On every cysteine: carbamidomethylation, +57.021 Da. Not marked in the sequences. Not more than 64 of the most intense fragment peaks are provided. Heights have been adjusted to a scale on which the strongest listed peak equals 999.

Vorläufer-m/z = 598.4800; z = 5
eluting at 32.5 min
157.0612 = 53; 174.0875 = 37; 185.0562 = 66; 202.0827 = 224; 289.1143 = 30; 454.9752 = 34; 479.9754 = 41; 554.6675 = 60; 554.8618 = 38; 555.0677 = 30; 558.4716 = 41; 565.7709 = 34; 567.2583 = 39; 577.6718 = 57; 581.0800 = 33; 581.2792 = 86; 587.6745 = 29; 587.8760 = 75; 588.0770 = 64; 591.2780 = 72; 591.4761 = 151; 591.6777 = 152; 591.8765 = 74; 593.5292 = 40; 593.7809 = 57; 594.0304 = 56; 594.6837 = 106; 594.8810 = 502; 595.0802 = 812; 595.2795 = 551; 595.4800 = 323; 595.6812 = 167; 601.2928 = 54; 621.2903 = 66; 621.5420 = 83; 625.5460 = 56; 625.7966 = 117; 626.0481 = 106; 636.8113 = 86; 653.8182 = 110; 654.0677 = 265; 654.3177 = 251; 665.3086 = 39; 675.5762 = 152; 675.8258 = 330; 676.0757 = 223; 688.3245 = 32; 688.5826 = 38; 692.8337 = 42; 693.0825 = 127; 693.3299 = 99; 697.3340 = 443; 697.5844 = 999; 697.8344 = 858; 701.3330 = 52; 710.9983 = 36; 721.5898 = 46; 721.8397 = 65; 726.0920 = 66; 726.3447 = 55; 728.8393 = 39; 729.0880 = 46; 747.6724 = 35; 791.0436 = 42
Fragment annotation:
ion	m/z
a2+	174.0875
b2-NH3+	185.0562
b2+	202.0827
b3+	289.1143
y9++	565.7709
prec-H2O^5	594.8810
prec-H2O^5 isotope	595.0802
prec-H2O^5 2nd isotope	595.2795
prec-H2O^5 3rd isotope	595.4800
y10++	601.2928
y11++	636.8113
y12++	701.3330
y20+++	791.0436
Peptide: SNSSLQ(deam)LQHHDTTHEAATYGSMRPYR
Assignment confidence: tentative
Next best: SNSSLQLQ(deam)HHDTTHEAATYGSMRPYR (speculative); SNSSLQLQHHDTTHEAATYGSMRPYR as its M+1 isotope (speculative)
Protein match: BTB/POZ domain-containing protein KCTD3 (KCTD3, Q9Y597); Protein positions: 626-651; Protein's organism: Homo sapiens

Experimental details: The material is from Homo sapiens. The experiment used HCD for fragmentation.